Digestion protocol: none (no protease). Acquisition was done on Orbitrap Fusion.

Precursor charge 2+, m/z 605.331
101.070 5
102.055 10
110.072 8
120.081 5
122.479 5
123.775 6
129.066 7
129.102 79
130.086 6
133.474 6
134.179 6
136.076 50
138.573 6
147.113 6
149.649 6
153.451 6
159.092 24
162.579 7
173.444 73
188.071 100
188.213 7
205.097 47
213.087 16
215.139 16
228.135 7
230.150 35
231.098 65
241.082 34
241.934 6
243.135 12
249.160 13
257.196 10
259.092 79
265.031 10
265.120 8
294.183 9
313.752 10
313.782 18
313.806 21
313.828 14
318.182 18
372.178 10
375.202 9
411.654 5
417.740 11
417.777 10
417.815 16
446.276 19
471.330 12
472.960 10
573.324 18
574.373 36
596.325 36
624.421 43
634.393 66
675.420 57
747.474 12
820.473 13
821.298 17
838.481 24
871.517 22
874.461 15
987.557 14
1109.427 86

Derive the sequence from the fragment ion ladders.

The precursor ion (m/z 605.331, charge 2+) has a neutral mass of 1208.647 Da.

Beginning at water plus a proton (19.018), read the y ions from the C-terminus:
y1 205.097: +186.079 = W
y2 318.182: +113.085 = L/I
y3 446.276: +128.094 = K
y4 574.373: +128.097 = K
y5 675.420: +101.047 = T
y6 838.481: +163.061 = Y
What is left from the last y ion to MH+: 371.17 = an unread stretch

b ladder, starting at 1.007 for a proton, read from the N-terminus:
b2 259.092: +258.085 = tentatively E + E
b3 372.178: +113.086 = L/I

Partial sequence: <258.085>LYTKKLW. L = Leu or Ile.

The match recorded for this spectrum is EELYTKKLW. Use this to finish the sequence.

EE weighs 258.085, for the gap of 258.085.
Peptide mass: 1208.644 Da (calculated).

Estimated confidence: firm
Fragment ions: y1 at 205.10, y2 at 318.18, y3 at 446.28, y4 at 574.37, y5 at 675.42, y6 at 838.48, b2 at 259.09, b3 at 372.18, y6-H2O at 820.47, b2-H2O at 241.08, b7-H2O at 874.46, b8-H2O at 987.56, a1 at 102.06, a2 at 231.10, precursor-H2O++ at 596.33, internal TKKL at 471.33, Imm-Y at 136.08, Imm-W at 159.09